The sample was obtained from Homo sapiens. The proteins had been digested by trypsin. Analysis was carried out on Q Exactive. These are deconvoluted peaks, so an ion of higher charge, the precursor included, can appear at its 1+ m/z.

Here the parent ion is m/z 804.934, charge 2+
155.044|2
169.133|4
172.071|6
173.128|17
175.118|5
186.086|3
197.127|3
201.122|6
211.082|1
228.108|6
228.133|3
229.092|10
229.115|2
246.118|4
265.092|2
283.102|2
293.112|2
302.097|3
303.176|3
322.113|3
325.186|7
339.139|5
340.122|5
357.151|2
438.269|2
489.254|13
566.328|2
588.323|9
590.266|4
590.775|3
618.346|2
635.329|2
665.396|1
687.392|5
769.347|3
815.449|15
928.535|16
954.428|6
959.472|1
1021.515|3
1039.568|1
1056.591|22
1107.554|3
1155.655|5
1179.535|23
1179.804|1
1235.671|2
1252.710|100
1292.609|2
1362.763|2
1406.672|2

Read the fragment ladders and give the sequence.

The precursor is at m/z 804.934, its charge is 2+, and its neutral mass is 1607.853 Da.

y series (read from the C-terminus; start 19.018, water plus a proton):
y1 175.118: +156.100 = R
y2 303.176: +128.058 = Q
y3 489.254: +186.078 = W
y4 588.323: +99.069 = V
y5 687.392: +99.069 = V
y6 815.449: +128.057 = Q
y7 928.535: +113.086 = L/I
y8 1056.591: +128.056 = Q
y9 1155.655: +99.064 = V
y10 1252.710: +97.055 = P
From the last y ion to the whole peptide (MH+): 356.15 = residues left unassigned

We read the b series from the N-terminus, starting from a proton (1.007):
b2 172.071: +171.064 = maybe G + N; order not shown
b3 229.092: +57.021 = G
b4 357.151: +128.059 = Q

From these steps alone: [gap 171.064]GQPVQLQVVWQR. L is written for L/I.

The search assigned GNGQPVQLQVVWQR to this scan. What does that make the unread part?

Gap 171.064 -> GN (171.064)
Calculated mass 1607.853 Da; observed 1607.853 Da.

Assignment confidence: 99%
Ion assignments: y10 1252.710, y8 1056.591, y7 928.535, y6 815.449, y3 489.254, b3 229.092, y4 588.323, int. QPV 325.186, b2 172.071, b4-NH3 340.122, y1 175.118, b4-H2O 339.139, y5 687.392, y9 1155.655, int. PV-CO 169.133, int. VQ 228.133, int. PV 197.127, y2 303.176, int. GQ 186.086, b4 357.151, b2-NH3 155.044, y10-NH3²⁺ 618.346, int. PVQL 438.269, int. PVQLQ 566.328, int. PVQLQV 665.396, b3-H2O 211.082, y8-NH3 1039.568